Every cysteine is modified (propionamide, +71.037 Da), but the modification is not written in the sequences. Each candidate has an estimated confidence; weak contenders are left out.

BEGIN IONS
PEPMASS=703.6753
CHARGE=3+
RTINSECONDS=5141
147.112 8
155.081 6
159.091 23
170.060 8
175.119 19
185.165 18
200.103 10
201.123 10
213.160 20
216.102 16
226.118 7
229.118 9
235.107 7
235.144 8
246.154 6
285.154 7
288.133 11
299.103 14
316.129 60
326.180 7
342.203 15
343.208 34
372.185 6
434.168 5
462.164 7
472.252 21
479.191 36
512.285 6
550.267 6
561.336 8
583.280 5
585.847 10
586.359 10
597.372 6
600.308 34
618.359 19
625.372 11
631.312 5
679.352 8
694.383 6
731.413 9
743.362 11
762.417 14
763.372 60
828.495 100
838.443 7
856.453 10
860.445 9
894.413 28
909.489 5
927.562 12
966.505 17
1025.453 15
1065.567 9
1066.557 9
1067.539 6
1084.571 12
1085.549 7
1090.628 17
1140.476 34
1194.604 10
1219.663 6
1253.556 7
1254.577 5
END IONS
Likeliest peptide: AGAATSLGNLLDMMYQEPAR
Confidence in the match: 99%
Monoisotopic mass: 2108.0031 Da
Precursor error: +0.5 ppm
Source protein: Deoxyguanosine kinase (DGUOK, A0AAA9SB42)
Taxon: Bos taurus
Observed mass: 2108.004 Da
Order taken from the database: A1-A3, A4-T5, S6-N9
Fragment matches: 175.119 = y1; 200.103 = b3; 246.154 = y2; 285.154 = int(LGN); 326.180 = y3-NH3; 342.203 = int(LLD); 343.208 = y3; 372.185 = b5; 472.252 = y4; 583.280 = y5-NH3; 600.308 = y5; 743.362 = b9; 763.372 = y6; 838.443 = b10-H2O; 856.453 = b10; 894.413 = y7; 1025.453 = y8; 1066.557 = b12-H2O; 1067.539 = b12-NH3; 1084.571 = b12; 1140.476 = y9; 1253.556 = y10
Probable co-eluting peptide: WEYVPLGPFLGK [z=2] - 147.112 = y1; 316.129 = b2; 479.191 = b3; 561.336 = y5; 618.359 = y6; 828.495 = y8; 927.562 = y9; 1090.628 = y10; 1219.663 = y11

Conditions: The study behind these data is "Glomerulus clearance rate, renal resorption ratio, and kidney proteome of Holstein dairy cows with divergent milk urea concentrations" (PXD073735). This one is from Bos taurus. Recorded for this sample: strain: German Holstein; material: kidney cortex and medulla; medium: total mixed ration, 15% crude protein. Enzymatic digestion was performed using trypsin. The instrument in this experiment was Q Exactive HF.